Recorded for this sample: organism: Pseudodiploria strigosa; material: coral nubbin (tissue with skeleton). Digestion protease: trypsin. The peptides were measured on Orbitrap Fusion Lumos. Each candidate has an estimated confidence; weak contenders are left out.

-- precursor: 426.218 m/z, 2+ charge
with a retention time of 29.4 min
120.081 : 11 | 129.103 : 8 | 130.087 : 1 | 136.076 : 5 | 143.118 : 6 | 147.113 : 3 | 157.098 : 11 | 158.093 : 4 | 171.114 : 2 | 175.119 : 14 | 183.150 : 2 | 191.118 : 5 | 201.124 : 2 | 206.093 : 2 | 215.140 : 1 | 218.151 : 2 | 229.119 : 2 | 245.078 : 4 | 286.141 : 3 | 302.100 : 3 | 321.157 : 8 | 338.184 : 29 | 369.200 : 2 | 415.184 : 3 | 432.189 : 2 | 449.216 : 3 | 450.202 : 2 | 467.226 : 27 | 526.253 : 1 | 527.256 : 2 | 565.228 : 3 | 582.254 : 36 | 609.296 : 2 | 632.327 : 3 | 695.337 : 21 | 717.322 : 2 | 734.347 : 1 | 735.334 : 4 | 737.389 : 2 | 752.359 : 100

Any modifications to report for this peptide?
No modifications to list.

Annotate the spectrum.
  175.119 y1 +R
  338.184 y2 +Y
  467.226 y3 +E
  582.254 y4 +D
  695.337 y5 +L
  752.359 y6 +G
  157.098 b2 +VG
  158.093 y1-NH3
  321.157 y2-NH3
  449.216 y3-H2O
  450.202 y3-NH3
  565.228 y4-NH3
  734.347 y6-H2O
  735.334 y6-NH3
  129.103 a2
  143.118 internal-GL-CO
  171.114 internal-GL
  201.124 internal-LD-CO
  229.119 internal-LD
  245.078 internal-DE
  286.141 internal-GLD
  415.184 internal-GLDE
  136.076 imm Y

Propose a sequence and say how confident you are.
1. VGLDEYR, probability 0.99

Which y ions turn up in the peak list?
y1, y2, y3, y4, y5 and y6.

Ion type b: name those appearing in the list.
b2.

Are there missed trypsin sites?
Missed cleavages: none.

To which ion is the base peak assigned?
At m/z 752.359 the ion is y6, which denotes the last 6 residues (GLDEYR), charge 1+.